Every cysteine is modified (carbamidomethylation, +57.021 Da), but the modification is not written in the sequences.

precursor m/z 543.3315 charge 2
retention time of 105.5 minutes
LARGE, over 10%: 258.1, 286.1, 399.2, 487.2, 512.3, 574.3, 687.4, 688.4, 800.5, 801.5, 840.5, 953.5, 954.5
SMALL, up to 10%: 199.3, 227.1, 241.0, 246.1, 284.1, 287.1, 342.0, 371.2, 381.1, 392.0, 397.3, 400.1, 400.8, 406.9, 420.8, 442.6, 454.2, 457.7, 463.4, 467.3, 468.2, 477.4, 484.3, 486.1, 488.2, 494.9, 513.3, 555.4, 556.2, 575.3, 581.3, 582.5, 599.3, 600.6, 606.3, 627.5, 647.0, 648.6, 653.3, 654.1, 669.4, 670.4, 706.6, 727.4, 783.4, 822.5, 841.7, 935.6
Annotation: 687.4 [y_6]; 953.5 [b_9]; 286.1 [b_3]; 574.3 [y_5]; 800.5 [y_7]; 399.2 [b_4]; 954.5 [b_9 isotope]; 688.4 [y_6 isotope]; 512.3 [b_5]; 840.5 [b_8]; 487.2 [y_4]; 801.5 [y_7 isotope]; 258.1 [a_3]; 575.3 [y_5 isotope]; 599.3 [b_6]; 371.2 [a_4]; 513.3 [b_5 isotope]; 246.1 [y_2]; 420.8 [b_8^2]; 727.4 [b_7]; 484.3 [a_5]; 400.8 [y_7^2]; 488.2 [y_4 isotope]; 935.6 [b_9-18]; 400.1 [b_4 isotope]; 581.3 [b_6-18]; 381.1 [b_4-18]
Peptide matches:
1. DGLILSKLIN, high
Mods: none
Calculated mass: 1084.6492 Da
Precursor mass error: -0.7 ppm
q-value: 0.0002
Protein match: Fimbrin (fim1, O59945)
Residues: 151-160
Measured neutral mass: 1084.648 Da

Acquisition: Origin (species): Schizosaccharomyces pombe OY26. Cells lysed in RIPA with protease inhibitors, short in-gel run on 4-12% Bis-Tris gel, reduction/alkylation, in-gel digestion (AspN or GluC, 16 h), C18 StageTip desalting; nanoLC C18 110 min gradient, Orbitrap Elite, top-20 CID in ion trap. Recorded for this sample: strain: oy26; material: whole cell lysate; extract: in-gel digest with AspN. Proteins were proteolysed with Asp-N. Acquisition: CID on LTQ Orbitrap Elite. Fragment m/z values are accurate only to about 0.5.